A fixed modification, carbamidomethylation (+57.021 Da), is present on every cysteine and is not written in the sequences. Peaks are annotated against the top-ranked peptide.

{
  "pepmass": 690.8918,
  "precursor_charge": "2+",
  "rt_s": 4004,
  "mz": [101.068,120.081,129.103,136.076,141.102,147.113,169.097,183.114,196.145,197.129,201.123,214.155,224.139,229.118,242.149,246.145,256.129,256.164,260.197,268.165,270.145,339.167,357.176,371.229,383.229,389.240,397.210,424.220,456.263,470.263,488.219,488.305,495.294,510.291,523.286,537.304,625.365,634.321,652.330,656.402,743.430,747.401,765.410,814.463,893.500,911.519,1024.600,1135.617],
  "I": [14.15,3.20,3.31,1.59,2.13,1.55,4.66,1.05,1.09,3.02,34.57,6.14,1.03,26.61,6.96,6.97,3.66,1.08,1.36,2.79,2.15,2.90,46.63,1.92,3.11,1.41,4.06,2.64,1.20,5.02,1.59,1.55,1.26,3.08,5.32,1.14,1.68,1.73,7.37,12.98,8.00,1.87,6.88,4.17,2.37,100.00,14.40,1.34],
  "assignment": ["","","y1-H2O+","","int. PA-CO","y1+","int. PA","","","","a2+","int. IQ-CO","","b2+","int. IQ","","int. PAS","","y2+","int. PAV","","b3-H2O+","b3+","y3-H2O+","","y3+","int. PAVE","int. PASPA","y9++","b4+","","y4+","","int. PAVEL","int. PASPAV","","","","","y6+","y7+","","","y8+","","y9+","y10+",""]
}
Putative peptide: DIQLPASPAVELK
Confidence: 99%
Close rivals: nothing close
Mods: none; Molecular formula: C62H105N15O20; Calculated monoisotopic mass: 1379.7660 Da; Bond coverage: 10 of 12; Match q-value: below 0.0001; Source protein: WW domain-containing protein (SMACR_12886, A0A8S8ZYV8); Protein positions: 3468-3480; Measured neutral mass: 1379.769 Da

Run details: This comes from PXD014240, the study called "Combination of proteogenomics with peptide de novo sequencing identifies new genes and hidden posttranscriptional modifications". The analysed material came from Sordaria macrospora. Protein cleavage by trypsin.